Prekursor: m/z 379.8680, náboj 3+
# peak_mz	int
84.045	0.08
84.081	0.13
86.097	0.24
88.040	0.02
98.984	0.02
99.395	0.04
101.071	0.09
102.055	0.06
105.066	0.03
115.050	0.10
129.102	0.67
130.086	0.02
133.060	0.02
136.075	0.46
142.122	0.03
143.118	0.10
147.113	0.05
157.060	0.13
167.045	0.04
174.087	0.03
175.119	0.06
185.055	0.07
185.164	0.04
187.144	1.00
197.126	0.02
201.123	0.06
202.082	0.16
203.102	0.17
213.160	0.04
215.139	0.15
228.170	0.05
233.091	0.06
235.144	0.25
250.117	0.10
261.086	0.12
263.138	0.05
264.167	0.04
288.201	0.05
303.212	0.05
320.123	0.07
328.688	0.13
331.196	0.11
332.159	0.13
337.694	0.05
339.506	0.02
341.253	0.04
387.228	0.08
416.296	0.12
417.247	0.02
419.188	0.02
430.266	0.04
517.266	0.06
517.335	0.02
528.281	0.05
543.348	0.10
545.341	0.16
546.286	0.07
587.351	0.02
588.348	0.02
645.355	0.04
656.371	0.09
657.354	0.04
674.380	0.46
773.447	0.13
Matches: {"SNYVEELRK": "99%"}
Modified residues: none; Chemical formula: C49H80N14O17; Calculated mass: 1136.5826 Da; Share of listed intensity explained: 48%; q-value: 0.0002; Observed mass: 1136.582 Da
Fragment matches:
ion	m/z
y1	147.113
y2	303.212
y3	416.296
y4	545.341
y5	674.380
y5^2	337.694
y6	773.447
y6^2	387.228
b2	202.082
y1-18	129.102
y1-17	130.086
y4-18^2	264.167
y5-18	656.371
y5-17	657.354
y5-18^2	328.688
y8-17^2	517.266
b2-17	185.055
a2	174.087
Imm-E-18	84.045
Imm-K-17	84.081
Imm-L/I	86.097
Imm-E	102.055
Imm-Y	136.075

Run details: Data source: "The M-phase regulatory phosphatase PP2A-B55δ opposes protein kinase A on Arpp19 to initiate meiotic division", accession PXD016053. Species sampled: Xenopus laevis. Digested with trypsin. Instrument of acquisition: Q Exactive Plus.